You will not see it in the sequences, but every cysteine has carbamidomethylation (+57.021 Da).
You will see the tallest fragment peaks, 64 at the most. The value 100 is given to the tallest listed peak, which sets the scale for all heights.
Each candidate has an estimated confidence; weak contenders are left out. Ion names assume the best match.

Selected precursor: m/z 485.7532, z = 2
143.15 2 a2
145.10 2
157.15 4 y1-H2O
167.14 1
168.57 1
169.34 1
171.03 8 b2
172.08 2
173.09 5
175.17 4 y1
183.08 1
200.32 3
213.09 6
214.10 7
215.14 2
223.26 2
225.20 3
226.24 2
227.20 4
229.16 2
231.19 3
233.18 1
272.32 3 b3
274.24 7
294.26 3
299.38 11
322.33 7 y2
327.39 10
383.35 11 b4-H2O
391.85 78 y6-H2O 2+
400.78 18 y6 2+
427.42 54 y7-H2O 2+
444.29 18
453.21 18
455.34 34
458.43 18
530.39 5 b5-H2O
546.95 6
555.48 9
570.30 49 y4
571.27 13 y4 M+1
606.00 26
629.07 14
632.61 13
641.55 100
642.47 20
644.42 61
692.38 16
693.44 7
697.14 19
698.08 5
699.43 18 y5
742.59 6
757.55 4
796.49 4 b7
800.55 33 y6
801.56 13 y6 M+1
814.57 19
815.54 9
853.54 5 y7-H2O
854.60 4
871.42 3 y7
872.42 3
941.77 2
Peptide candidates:
1) VATEFTFR (almost certain, 99%)
Calculated mass: 969.4920 Da | Mass error: -0.1 ppm | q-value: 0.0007 | From protein: Tektin-2 (Tekt2, Q922G7) | Residues: 259-266 | Measured neutral mass: 969.492 Da

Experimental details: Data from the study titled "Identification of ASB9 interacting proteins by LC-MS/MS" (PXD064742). Sample organism: Mus musculus. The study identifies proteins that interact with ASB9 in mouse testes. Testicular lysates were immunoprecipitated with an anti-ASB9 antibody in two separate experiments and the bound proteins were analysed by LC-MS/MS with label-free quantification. Experimental condition: material: testis lysate; treatment: immunoprecipitation with anti-ASB9 antibody; extract: ASB9 immunoprecipitate, in-gel digest. The proteins had been digested by trypsin. Which instrument? LTQ Orbitrap Velos. Fragment m/z values are accurate only to about 0.5.